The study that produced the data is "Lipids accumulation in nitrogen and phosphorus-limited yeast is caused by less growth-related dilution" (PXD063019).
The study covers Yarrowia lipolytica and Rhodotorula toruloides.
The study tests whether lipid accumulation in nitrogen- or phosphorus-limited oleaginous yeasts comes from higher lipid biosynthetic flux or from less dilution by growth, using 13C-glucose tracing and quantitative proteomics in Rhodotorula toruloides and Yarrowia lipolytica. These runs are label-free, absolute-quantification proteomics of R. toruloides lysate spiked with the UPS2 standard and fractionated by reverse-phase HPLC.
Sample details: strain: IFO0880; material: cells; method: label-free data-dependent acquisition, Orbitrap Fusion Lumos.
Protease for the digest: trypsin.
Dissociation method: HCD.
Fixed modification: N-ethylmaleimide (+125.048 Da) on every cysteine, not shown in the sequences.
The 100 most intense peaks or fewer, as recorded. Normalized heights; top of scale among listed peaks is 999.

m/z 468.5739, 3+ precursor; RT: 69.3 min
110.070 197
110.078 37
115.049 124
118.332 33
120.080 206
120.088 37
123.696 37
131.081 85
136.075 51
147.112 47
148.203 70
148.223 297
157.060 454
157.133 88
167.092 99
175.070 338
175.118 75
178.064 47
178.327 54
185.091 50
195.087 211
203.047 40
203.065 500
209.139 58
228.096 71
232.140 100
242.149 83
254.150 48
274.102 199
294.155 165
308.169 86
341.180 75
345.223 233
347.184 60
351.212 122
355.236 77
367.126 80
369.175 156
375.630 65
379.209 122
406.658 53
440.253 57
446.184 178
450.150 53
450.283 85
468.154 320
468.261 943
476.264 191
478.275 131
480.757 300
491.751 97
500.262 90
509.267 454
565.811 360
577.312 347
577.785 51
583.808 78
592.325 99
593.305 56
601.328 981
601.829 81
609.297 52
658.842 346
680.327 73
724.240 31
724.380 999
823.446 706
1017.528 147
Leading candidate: SDALGHVFTMIGR (very high)
Modified residues: none; Formula: C61H98N18O18S; Theoretical neutral mass: 1402.7027 Da; Precursor error: -2.0 ppm; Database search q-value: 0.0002; Observed mass: 1402.700 Da; Order not fixed by the main ion series: none
Ion assignments: 724.380 = y6; 601.328 = y11^2; 823.446 = y7; 203.065 = b2; 509.267 = y9^2; 565.811 = y10^2; 577.312 = y5; 658.842 = y12^2; 175.070 = a2; 480.757 = y8^2; 345.223 = y3; 195.087 = internal GH; 120.080 = immonium F; 274.102 = b3; 110.070 = immonium H; 476.264 = y4; 294.155 = internal GHV; 369.175 = b4-H2O; 1017.528 = y9; 379.209 = internal ALGH; 232.140 = y2; 592.325 = y11-H2O^2; 167.092 = internal GH-CO; 500.262 = y9-H2O^2; 308.169 = internal LGH; 242.149 = internal ALG; 601.829 = y11^2 iso1; 175.118 = y1; 577.785 = b11-H2O^2